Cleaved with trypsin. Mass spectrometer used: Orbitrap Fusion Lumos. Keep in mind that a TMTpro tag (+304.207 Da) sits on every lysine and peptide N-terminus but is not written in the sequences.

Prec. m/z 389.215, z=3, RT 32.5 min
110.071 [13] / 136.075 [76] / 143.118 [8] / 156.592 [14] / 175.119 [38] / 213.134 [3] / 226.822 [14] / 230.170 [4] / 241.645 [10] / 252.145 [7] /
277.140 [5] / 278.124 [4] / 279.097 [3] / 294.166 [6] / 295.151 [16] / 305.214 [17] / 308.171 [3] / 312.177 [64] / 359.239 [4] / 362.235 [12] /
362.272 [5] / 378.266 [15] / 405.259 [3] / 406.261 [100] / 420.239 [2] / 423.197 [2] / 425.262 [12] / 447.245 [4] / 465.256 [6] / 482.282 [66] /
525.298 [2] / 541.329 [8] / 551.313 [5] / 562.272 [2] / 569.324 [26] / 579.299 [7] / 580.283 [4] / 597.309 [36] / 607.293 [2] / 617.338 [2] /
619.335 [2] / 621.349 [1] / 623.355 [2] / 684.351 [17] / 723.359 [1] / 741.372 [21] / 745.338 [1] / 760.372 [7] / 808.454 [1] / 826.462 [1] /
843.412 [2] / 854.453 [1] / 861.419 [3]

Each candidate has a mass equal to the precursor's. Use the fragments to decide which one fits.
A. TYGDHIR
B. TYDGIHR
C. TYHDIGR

B. Matched b and y ions by option: 8 for A, 14 for B and 5 for C.

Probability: 99%
Ion assignments: 110.071 imm. H, 136.075 imm. Y, 156.592 y2++, 175.119 y1, 213.134 y3++, 241.645 y4++, 279.097 internal YD, 294.166 y2-H2O, 295.151 y2-NH3, 305.214 whole tag, 308.171 internal GIH, 312.177 y2, 378.266 a1, 406.261 b1, 423.197 internal DGIH, 425.262 y3, 465.256 y4-NH3, 482.282 y4, 541.329 a2, 551.313 b2-H2O, 569.324 b2, 579.299 y5-H2O, 580.283 y5-NH3, 597.309 y5, 684.351 b3, 723.359 b4-H2O, 741.372 b4, 760.372 y6, 826.462 a5, 854.453 b5